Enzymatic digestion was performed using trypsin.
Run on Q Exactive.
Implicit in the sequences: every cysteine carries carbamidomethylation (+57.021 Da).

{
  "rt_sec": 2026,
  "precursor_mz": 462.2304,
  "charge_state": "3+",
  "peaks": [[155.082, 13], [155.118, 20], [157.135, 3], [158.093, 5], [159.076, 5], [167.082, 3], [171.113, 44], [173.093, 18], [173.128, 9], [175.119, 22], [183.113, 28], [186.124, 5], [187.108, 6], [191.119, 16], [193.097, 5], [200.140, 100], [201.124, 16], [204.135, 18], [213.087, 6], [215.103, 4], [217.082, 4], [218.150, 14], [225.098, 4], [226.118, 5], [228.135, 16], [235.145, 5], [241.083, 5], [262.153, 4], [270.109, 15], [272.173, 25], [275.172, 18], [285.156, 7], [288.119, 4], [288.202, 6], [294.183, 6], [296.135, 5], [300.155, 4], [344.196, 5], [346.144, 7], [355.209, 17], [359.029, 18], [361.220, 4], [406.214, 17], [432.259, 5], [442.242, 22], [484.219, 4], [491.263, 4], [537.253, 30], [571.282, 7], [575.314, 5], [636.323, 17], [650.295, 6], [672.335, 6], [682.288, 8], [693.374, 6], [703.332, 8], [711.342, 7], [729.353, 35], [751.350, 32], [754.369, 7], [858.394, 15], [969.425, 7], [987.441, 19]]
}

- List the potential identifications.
  NIGLEEGTESHAK
Match confidence: 99%
Other possibilities: none close

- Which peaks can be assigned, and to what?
  200.140 (a2), 201.124 (y2-NH3), 218.150 (y2), 228.135 (b2), 270.109 (int(EGT-H2O)), 285.156 (b3), 288.119 (int(EGT)), 296.135 (int(SHA)), 300.155 (int(GLE)), 355.209 (y3), 442.242 (y4), 571.282 (y5), 672.335 (y6), 711.342 (y7-H2O), 729.353 (y7), 858.394 (y8), 969.425 (y9-H2O), 987.441 (y9)

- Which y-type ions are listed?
  y2, y3, y4, y5, y6, y7, y8 and y9.

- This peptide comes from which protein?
  Succinate--CoA ligase [ADP-forming] subunit beta, mitochondrial (SCS1, B8BS06, Thalassiosira pseudonana), residues 178 to 190.

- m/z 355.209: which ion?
  That peak, m/z 355.209, is y3: the last 3 residues (HAK), charge 1+.

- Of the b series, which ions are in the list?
  b2 and b3.